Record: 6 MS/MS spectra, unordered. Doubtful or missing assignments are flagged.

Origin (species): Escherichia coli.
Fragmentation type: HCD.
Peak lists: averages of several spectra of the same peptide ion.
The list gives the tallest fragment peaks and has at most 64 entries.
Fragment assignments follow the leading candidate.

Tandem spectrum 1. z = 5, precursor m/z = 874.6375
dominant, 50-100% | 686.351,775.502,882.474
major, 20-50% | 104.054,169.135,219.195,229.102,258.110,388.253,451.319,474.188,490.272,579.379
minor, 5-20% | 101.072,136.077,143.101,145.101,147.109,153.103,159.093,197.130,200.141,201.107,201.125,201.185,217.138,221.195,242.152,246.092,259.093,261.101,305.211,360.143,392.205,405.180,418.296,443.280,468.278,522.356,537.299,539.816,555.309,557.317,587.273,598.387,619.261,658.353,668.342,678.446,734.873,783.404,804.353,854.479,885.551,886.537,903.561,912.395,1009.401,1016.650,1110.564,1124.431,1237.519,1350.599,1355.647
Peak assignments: 451.319 y1 +K[iTRAQ8plex], 522.356 y2 +A, 579.379 y3 +G, 678.446 y4 +V, 775.502 y5 +P, 388.253 y5²⁺, 903.561 y6 +Q, 1016.650 y7 +I, 468.278 b1 +[iTRAQ8plex]-Y, 555.309 b2 +S, 686.351 b3 +M, 783.404 b4 +P, 882.474 b5 +V, 1110.564 b7 +PM, 1355.647 b9 +MN, 886.537 y6-NH3, 537.299 b2-H2O, 668.342 b3-H2O, 658.353 a3, 854.479 a5, 169.135 PV-CO internal, 197.130 PV internal, 201.107 MP-CO internal, 229.102 MP internal, 242.152 IQ internal, 246.092 MN internal, 258.110 QE internal, 360.143 PMM internal, 392.205 FMI internal, 405.180 QEF internal, 474.188 PMMN internal, 587.273 PMMNI internal, 101.072 immonium Q, 104.054 immonium M, 136.077 immonium Y, 305.211 tag ion
Leading candidate: [iTRAQ8plex]-YSMPVPMMNIIN[Deamidated]GGEHADNNVDIQEFMIQPVGAK[iTRAQ8plex]
Certainty: favoured, 65%
Runners-up: [iTRAQ8plex]-YSMPVPMMNIINGGEHADN[Deamidated]NVDIQEFMIQPVGAK[iTRAQ8plex] (outside chance, 10%); [iTRAQ8plex]-YSMPVPMMNIINGGEHADNN[Deamidated]VDIQEFMIQPVGAK[iTRAQ8plex] (outside chance, 10%)
Localization is not certain.
Taxon: Escherichia coli

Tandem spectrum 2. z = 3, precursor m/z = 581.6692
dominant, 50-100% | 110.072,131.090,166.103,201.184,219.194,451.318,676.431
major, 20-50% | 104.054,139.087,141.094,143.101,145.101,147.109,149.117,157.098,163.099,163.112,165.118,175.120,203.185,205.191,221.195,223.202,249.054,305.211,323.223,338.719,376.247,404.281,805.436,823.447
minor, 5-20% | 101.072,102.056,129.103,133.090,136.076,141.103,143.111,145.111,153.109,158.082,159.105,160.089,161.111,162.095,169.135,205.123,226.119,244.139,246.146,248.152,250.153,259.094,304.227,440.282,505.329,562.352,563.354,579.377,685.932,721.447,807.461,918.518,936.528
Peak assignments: 451.318 y1 +K[iTRAQ8plex], 579.377 y2 +Q, 676.431 y3 +P, 338.719 y3²⁺, 404.281 b1 +[iTRAQ8plex]-V, 505.329 b2 +T, 823.447 b6, 936.528 b7 +L, 562.352 y2-NH3, 805.436 b6-H2O, 918.518 b7-H2O, 101.072 immonium Q, 104.054 immonium M, 305.211 tag ion
Leading candidate: [iTRAQ8plex]-VTSGSSLMPQK[iTRAQ8plex]
Certainty: secure, 99%
Modifications: an iTRAQ 8-plex tag on the N-terminus and an iTRAQ 8-plex tag on K11; Taxon: Escherichia coli

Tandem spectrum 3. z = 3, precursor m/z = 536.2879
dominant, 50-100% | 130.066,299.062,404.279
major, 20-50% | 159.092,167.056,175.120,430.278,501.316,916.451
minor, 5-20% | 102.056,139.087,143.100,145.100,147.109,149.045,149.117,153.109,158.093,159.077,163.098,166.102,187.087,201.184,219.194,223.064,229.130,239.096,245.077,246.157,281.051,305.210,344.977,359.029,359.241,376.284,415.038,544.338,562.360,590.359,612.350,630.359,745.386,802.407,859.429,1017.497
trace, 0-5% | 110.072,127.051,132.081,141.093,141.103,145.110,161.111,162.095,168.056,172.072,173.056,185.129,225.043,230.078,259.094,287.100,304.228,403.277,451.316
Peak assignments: 175.120 y1 +R, 246.157 y2 +A, 359.241 y3 +L, 430.278 y4 +A, 501.316 y5 +A, 630.359 y6 +E, 745.386 y7 +D, 802.407 y8 +G, 859.429 y9 +G, 916.451 y10 +G, 1017.497 y11 +T, 404.279 b1 +[iTRAQ8plex]-V, 590.359 b2 +W, 158.093 y1-NH3, 229.130 y2-NH3, 612.350 y6-H2O, 376.284 a1, 172.072 GGG internal, 230.078 GGD internal, 287.100 GGGD internal, 102.056 immonium E, 159.092 immonium W, 305.210 tag ion
Leading candidate: [iTRAQ8plex]-VWTGGGDEAALAR
Certainty: secure, 99%
Modifications: an iTRAQ 8-plex tag on the N-terminus; Taxon: Escherichia coli

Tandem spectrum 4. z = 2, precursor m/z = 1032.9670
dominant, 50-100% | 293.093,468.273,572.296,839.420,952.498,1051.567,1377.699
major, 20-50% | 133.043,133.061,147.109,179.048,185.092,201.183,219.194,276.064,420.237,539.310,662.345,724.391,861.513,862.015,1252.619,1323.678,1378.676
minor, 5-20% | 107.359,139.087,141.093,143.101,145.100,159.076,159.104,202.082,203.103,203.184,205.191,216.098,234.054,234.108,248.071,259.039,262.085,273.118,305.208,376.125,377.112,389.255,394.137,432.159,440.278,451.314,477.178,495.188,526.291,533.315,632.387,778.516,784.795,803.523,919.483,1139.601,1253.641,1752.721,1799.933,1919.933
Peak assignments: 179.048 y1 +C[Carbamidomethyl], 293.093 y2 +N, 394.137 y3 +T, 495.188 y4 +T, 468.273 b1 +[iTRAQ8plex]-Y, 539.310 b2 +A, 724.391 b4 +GQ, 839.420 b5 +D, 952.498 b6 +I, 1051.567 b7 +V, 1323.678 b10 +SNA, 276.064 y2-NH3, 376.125 y3-H2O, 377.112 y3-NH3, 477.178 y4-H2O, 440.278 a1, 159.076 AS internal, 185.092 TT-H2O internal, 202.082 SN internal, 203.103 TT internal, 216.098 TN internal, 248.071 SC[Carbamidomethyl] internal, 262.085 C[Carbamidomethyl]T internal, 273.118 SNA internal, 133.043 immonium C(cam), 305.208 tag ion
Leading candidate: [iTRAQ8plex]-YAGQDIVSNASC[Carbamidomethyl]TTNC[Carbamidomethyl]
Certainty: secure, 99%
Modifications: an iTRAQ 8-plex tag on the N-terminus, carbamidomethylation on C12 and carbamidomethylation on C16; Taxon: Escherichia coli

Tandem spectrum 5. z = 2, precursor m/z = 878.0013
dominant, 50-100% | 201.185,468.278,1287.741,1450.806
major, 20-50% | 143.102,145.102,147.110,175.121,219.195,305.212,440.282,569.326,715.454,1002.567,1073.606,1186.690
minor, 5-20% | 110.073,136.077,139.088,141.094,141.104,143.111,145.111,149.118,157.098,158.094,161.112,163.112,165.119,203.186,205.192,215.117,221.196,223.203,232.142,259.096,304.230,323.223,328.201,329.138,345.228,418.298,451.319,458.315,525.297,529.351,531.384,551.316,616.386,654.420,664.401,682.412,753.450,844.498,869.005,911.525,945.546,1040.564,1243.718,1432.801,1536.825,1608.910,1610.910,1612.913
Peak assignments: 175.121 y1 +R, 232.142 y2 +G, 345.228 y3 +L, 458.315 y4 +L, 529.351 y5 +A, 616.386 y6 +S, 715.454 y7 +V, 844.498 y8 +E, 945.546 y9 +T, 1002.567 y10 +G, 1073.606 y11 +A, 1186.690 y12 +L, 1287.741 y13 +T, 468.278 b1 +[iTRAQ8plex]-Y, 569.326 b2 +T, 682.412 b3 +L, 753.450 b4 +A, 911.525 b6 +GT, 1040.564 b7 +E, 158.094 y1-NH3, 215.117 y2-NH3, 328.201 y3-NH3, 551.316 b2-H2O, 664.401 b3-H2O, 440.282 a1, 654.420 a3, 869.005 precursor-H2O²⁺, 136.077 immonium Y, 305.212 tag ion
Leading candidate: [iTRAQ8plex]-YTLAGTEVSALLGR
Certainty: secure, 99%
Modifications: an iTRAQ 8-plex tag on the N-terminus; Taxon: Escherichia coli

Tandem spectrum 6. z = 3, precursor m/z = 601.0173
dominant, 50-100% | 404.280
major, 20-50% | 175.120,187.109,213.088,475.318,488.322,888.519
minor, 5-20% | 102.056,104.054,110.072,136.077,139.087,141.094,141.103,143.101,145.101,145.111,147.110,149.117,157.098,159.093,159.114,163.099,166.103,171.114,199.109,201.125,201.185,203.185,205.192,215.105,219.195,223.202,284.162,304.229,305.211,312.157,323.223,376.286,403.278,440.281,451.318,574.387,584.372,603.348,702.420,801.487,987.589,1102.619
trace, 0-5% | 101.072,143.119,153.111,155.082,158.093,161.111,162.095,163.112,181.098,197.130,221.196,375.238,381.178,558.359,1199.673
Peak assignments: 175.120 y1 +R, 375.238 y3 +TV, 488.322 y4 +L, 603.348 y5 +D, 702.420 y6 +V, 801.487 y7 +V, 888.519 y8 +S, 987.589 y9 +V, 1102.619 y10 +N[Deamidated], 1199.673 y11 +P, 404.280 b1 +[iTRAQ8plex]-V, 158.093 y1-NH3, 584.372 b3-H2O, 376.286 a1, 574.387 a3, 312.157 PN[Deamidated]V internal, 305.211 tag ion
Leading candidate: [iTRAQ8plex]-VPTPN[Deamidated]VSVVDLTVR
Certainty: secure, 99%
Modifications: an iTRAQ 8-plex tag on the N-terminus and deamidation on N5; Taxon: Escherichia coli